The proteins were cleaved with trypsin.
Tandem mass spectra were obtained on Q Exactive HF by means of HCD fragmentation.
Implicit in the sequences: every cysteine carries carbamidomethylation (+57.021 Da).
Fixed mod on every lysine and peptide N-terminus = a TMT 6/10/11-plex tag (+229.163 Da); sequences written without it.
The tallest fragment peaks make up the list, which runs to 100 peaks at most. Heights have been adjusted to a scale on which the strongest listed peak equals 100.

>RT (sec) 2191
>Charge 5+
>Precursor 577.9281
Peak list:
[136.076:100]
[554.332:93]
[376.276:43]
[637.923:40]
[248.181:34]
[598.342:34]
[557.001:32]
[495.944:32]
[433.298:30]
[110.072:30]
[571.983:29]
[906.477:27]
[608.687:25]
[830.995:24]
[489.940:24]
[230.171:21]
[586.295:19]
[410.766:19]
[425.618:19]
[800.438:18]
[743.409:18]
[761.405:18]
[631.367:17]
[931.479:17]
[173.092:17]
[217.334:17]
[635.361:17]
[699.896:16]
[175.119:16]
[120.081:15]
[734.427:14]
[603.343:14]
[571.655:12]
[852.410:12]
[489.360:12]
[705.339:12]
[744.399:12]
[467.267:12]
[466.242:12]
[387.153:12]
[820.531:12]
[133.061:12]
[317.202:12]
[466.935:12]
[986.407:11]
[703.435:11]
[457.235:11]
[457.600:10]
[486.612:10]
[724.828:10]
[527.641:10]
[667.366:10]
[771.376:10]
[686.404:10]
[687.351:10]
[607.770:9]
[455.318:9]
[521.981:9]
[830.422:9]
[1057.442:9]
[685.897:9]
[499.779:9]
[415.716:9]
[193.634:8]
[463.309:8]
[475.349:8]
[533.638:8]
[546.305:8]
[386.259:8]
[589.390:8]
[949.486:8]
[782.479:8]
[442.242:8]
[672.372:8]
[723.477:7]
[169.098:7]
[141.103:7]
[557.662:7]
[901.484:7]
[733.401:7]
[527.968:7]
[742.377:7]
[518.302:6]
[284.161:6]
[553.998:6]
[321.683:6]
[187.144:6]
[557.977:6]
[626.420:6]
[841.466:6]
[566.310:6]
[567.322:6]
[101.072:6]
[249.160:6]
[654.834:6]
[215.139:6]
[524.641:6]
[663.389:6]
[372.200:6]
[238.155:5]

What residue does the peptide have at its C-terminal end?
Lysine (K)

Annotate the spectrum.
y1 = 376.28; y2 = 489.36; y3 = 626.42; y4 = 723.48; y5 = 820.53; y5++ = 410.77; y7++ = 637.92; y7+++ = 425.62; y10+++ = 521.98; y11++ = 831.00; y11+++ = 554.33; y12+++ = 608.69; b1 = 317.20; b4 = 598.34; b5 = 761.41; b7 = 949.49; b6-H2O = 830.42; b7-H2O = 931.48; a2 = 386.26; int(PSSD) = 387.15; int(PSSDPK) = 841.47; imm H = 110.07; imm Y = 136.08; tag ion = 230.17

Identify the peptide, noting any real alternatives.
SPPSYSTLYPSSDPKPPHLK (almost certain)

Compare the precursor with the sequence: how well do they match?
The theoretical value, m/z 577.9261, yields a relative error of +3.4 ppm.

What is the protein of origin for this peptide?
Synaptopodin (Synpo, Q9Z327), residues 569 to 588.

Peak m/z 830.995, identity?
At m/z 830.995: y11++, corresponding to the last 11 residues (PSSDPKPPHLK), charge 2+.

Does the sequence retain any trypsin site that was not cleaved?
No, none.